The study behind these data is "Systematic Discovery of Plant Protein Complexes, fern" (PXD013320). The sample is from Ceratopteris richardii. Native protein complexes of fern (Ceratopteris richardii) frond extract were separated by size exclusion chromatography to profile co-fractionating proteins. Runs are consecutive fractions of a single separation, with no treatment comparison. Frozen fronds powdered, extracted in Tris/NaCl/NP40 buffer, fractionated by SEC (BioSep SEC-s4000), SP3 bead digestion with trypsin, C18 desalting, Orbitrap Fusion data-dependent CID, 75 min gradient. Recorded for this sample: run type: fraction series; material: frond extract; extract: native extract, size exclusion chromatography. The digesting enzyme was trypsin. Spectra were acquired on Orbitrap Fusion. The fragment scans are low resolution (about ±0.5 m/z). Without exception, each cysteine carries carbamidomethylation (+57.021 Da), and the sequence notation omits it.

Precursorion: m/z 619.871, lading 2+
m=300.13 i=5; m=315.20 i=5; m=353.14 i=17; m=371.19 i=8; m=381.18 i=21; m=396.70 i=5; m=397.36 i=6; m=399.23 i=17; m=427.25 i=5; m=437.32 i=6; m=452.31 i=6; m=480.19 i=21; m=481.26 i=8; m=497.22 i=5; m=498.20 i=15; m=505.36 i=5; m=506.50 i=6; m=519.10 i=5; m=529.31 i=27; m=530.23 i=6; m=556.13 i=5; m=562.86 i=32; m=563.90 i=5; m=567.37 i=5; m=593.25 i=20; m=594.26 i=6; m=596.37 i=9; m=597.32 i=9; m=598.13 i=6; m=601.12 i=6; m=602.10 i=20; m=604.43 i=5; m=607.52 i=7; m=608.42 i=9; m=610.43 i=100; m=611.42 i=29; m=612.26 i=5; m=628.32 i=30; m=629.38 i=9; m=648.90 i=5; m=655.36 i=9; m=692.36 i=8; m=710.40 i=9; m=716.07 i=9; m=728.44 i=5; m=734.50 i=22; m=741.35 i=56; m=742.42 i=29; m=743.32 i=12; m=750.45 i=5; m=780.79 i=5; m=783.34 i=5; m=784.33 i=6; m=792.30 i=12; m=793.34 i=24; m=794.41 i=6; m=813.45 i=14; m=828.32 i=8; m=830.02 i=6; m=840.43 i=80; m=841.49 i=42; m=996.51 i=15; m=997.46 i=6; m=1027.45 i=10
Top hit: ELGVVIVPEGVK (0.99)
PTMs: none | Molecular formula: C57H99N13O17 | Explained intensity: 57% | Bonds covered: 6 of 11 | Source protein: Uncharacterized protein (KP509_04G082400, A0A8T2UUV7) | Residues: 257-268 | Protein's organism: Ceratopteris richardii
Interpreted peaks: y5 529.31, y6 628.32, y7 741.35, y8 840.43, y10 996.51, b3 300.13, b4 399.23, b5 498.20, b7 710.40, b4-H2O 381.18, b5-H2O 480.19, b6-H2O 593.25, b7-H2O 692.36, parent-H2O^2+ 610.43, y5 isotope 530.23, b6-H2O isotope 594.26, y6 isotope 629.38, y7 isotope 742.42, y8 isotope 841.49, y10 isotope 997.46